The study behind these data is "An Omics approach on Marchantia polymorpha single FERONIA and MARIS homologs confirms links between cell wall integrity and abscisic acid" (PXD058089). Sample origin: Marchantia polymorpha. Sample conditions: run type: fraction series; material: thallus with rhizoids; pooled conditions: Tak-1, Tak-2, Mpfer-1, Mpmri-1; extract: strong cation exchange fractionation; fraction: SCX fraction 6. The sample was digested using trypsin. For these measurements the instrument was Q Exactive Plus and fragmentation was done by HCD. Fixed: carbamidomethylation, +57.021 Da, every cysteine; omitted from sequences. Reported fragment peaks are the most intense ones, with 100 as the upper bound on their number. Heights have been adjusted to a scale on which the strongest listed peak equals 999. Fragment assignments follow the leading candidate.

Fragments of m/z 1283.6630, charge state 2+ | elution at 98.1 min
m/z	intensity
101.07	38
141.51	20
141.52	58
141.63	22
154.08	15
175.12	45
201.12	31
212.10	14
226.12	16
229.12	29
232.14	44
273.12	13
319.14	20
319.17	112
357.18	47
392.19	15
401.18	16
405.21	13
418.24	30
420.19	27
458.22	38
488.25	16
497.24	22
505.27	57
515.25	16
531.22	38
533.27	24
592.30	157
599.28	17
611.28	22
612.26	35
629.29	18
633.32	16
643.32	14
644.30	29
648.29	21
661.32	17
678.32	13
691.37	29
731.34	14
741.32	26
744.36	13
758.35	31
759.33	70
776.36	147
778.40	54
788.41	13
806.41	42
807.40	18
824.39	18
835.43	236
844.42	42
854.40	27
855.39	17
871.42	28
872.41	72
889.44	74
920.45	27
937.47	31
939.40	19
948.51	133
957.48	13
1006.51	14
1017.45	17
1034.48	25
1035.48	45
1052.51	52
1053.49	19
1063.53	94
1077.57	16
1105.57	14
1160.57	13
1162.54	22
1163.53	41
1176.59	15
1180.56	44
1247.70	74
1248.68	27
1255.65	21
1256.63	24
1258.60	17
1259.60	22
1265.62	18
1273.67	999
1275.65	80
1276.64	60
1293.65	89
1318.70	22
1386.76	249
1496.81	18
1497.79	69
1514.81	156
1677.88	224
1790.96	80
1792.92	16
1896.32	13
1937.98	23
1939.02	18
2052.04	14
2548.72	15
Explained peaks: {"175.12": "y1", "232.14": "y2", "319.17": "y3", "418.24": "y4", "505.27": "y5", "592.30": "y6", "691.37": "y7", "778.40": "y8", "835.43": "y9", "948.51": "y10", "1063.53": "y11", "1273.67": "y13", "1386.76": "y14", "1514.81": "y15", "1677.88": "y16", "1790.96": "y17", "1105.57": "y21++", "229.12": "b2", "357.18": "b3", "458.22": "b4", "629.29": "b6", "776.36": "b7", "889.44": "b8", "1052.51": "b9", "1180.56": "b10", "1293.65": "b11", "488.25": "y5-NH3", "1255.65": "y13-H2O", "1496.81": "y15-H2O", "1497.79": "y15-NH3", "497.24": "b5-H2O", "611.28": "b6-H2O", "612.26": "b6-NH3", "758.35": "b7-H2O", "759.33": "b7-NH3", "871.42": "b8-H2O", "872.41": "b8-NH3", "1034.48": "b9-H2O", "1035.48": "b9-NH3", "1162.54": "b10-H2O", "1163.53": "b10-NH3", "201.12": "a2", "273.12": "int. TGN", "319.14": "int. GNF", "401.18": "int. QTGN", "405.21": "int. LYQ", "420.19": "int. TGNF", "101.07": "imm. Q"}
Putative IDs:
- DLQTGNFLYQLPLDIGSVSSVSGR [0.99]
PTMs: none
Molecular formula: C113H180N30O38
Calculated monoisotopic mass: 2565.3075 Da
Share of listed intensity explained: 76%
Bond coverage: 20 of 23
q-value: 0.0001
Observed mass: 2565.311 Da
Order taken from the database: D1-L2, G5-N6, P12-L13